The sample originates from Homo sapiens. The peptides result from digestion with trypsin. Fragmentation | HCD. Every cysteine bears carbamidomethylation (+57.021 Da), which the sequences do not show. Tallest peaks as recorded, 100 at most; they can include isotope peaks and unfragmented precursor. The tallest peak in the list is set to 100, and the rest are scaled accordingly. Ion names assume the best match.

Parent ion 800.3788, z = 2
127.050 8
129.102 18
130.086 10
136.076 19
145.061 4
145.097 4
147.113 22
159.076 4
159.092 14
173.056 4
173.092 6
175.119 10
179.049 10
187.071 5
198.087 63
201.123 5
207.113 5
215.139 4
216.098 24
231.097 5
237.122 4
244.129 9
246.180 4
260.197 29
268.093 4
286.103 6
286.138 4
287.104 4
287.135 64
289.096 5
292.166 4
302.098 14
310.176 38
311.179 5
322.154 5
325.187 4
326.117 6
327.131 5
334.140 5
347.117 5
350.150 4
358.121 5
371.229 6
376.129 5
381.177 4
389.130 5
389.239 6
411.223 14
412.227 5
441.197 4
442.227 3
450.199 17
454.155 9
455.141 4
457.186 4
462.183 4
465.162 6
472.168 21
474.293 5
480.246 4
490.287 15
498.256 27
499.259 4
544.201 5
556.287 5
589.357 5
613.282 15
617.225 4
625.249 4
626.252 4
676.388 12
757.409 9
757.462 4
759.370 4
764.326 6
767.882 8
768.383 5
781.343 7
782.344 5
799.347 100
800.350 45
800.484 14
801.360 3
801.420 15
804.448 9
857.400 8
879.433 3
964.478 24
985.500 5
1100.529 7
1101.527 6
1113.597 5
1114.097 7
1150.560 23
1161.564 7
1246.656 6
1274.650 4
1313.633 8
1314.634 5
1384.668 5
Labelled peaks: y1 +K 147.113; y2 +L 260.197; y3 +E 389.239; y4 +T 490.287; y5 +V 589.357; y6 +S 676.388; y7 +Q 804.448; y8 +C 964.478; y9 +W 1150.560; y10 +Y 1313.633; y11 +A 1384.668; b1 +[Carbamyl]-T 145.061; b2 +A 216.098; b3 +A 287.135; b4 +Y 450.199; y1-H2O 129.102; y1-NH3 130.086; y3-H2O 371.229; b2-H2O 198.087; internal VT 201.123; internal TE 231.097; internal CQ 289.096; internal YW-CO 322.154; internal WC 347.117; internal YW 350.150; internal CQS-H2O 358.121; internal CQS 376.129; Imm-Y 136.076; Imm-W 159.092; y10 iso1 1314.634
Rank 1: [Carbamyl]-TAAYWCQSVTELK
Posterior probability: 99%
Modified residues: carbamylation on the N-terminus
Precursor mass error: +2.0 ppm
Share of listed intensity explained: 42%
Residues whose order the peaks leave open: none